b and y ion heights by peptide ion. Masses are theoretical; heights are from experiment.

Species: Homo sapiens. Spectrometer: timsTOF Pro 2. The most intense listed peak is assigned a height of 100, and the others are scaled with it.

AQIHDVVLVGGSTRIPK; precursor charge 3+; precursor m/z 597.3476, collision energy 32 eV
307.703 9 y5^2
313.187 7 b3
357.250 10 y3
379.730 15 y7^2
382.208 3 b7^2
408.240 17 y8^2
438.751 16 b8^2
450.246 7 b4
457.775 29 y9^2
513.351 21 y4
514.317 17 y10^2
563.851 22 y11^2
565.273 9 b5
613.385 13 y12^2
614.398 12 y5
664.341 26 b6
670.898 6 y13^2
701.430 4 y6
717.397 16 b14^2
739.428 15 y14^2
758.452 23 y7
763.410 53 b7
773.939 29 b15^2
795.970 22 y15^2
815.473 100 y8
876.494 61 b8
914.542 22 y9
975.562 9 b9
1027.626 12 y10
1126.694 11 y11
1225.763 8 y12

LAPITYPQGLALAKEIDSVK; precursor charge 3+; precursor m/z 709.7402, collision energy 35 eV
282.181 22 b3
333.213 17 y3
395.265 14 b4
409.735 13 y7^2
445.253 13 y8^2
448.240 1 y4
496.313 13 b5
501.795 21 y9^2
537.314 18 y10^2
561.324 19 y5
593.856 11 y11^2
622.366 13 y12^2
659.376 7 b6
686.396 15 y13^2
690.367 27 y6
734.922 93 y14^2
816.454 60 y15^2
818.462 30 y7
840.490 2 b16^2
866.978 100 y16^2
884.488 20 b8
889.499 27 y8
923.520 21 y17^2
941.509 14 b9
941.520 33 b18^2
972.046 40 y18^2
1002.583 21 y9
1007.565 8 y19^2
1054.593 13 b10
1073.620 8 y10
1125.630 2 b11
1186.704 9 y11
1243.726 19 y12
1371.784 5 y13
1468.837 11 y14
1631.900 9 y15

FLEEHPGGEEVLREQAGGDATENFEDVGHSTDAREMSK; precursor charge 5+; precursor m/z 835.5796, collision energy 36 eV
261.160 61 b2
361.187 85 y6^2
377.182 38 b6^2
498.725 22 b9^2
581.269 37 y10^2
609.780 53 y11^2
612.780 58 b11^2
656.304 25 b5
659.314 65 y12^2
716.828 33 y13^2
781.349 57 y14^2
836.393 100 y7
854.883 36 y15^2
875.923 59 b15^2
911.442 76 b16^2
911.905 62 y16^2
939.953 24 b17^2
996.442 24 b9
1024.473 24 y9
1025.977 51 b19^2
1026.950 39 y18^2
1061.495 30 b20^2
1112.019 34 b21^2
1148.493 50 y21^2
1176.541 33 b22^2
1177.004 64 y22^2
1233.562 33 b23^2
1371.618 52 b25^2

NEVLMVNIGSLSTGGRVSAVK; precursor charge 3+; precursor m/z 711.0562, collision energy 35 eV
244.093 51 b2
317.218 26 y3
343.161 100 b3
437.759 42 y9^2
456.245 35 b4
581.333 49 y12^2
587.286 47 b5
609.844 54 y13^2
666.386 66 y14^2
723.407 64 y15^2
772.941 57 y16^2
838.462 63 y17^2
874.510 51 y9
895.004 69 y18^2
913.481 34 b8
944.538 82 y19^2
961.543 30 y10
1009.059 14 y20^2
1074.627 30 y11
1161.659 17 y12
1218.680 35 y13
1445.807 23 y15

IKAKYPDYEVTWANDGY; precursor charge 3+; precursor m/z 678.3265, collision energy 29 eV
239.103 25 y2
242.186 26 b2
302.694 35 b5^2
354.130 24 y3
441.318 12 b4
468.173 49 y4
539.210 14 y5
554.787 32 b9^2
604.322 48 b10^2
604.382 30 b5
654.845 28 b11^2
701.434 13 b6
725.289 44 y6
747.885 35 b12^2
783.404 100 b13^2
816.461 16 b7
826.337 28 y7
840.425 36 b14^2
897.938 37 b15^2
925.405 16 y8
926.449 43 b16^2
960.444 21 y16^2
979.525 8 b8
1108.567 4 b9
1207.636 13 b10
1217.511 10 y10
1308.683 20 b11

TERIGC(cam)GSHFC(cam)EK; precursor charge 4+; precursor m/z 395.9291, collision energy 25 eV
360.660 100 y5^2
387.199 76 b3
432.687 99 y7^2
436.186 52 y3
512.702 89 y8^2
557.304 55 b5
583.254 45 y4
720.313 54 y5
774.356 69 b7
864.367 64 y7
1024.397 72 y8
1081.419 48 y9

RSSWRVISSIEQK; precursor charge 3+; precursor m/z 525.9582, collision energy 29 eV
275.171 2 y2
337.180 15 b5^2
386.714 15 b6^2
404.214 8 y3
443.256 14 b7^2
486.772 11 b8^2
517.252 12 b4
517.298 18 y4
530.288 30 b9^2
586.830 29 b10^2
651.352 100 b11^2
666.867 15 y11^2
691.362 16 y6
715.381 28 b12^2
903.515 7 y8
972.537 14 b8
1301.696 6 b11

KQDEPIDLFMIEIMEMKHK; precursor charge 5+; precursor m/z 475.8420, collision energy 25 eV
284.172 77 y2
543.307 100 y4
579.804 66 y9^2
803.390 18 y6
826.394 18 b7
939.478 19 b8
1045.517 38 y8
1217.587 28 b10

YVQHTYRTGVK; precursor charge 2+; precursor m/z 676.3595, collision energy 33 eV
391.198 61 b3
560.352 59 y5
792.367 28 b6
824.462 100 y7
948.469 51 b7
961.521 62 y8
1089.580 48 y9
1106.538 33 b9
1205.606 35 b10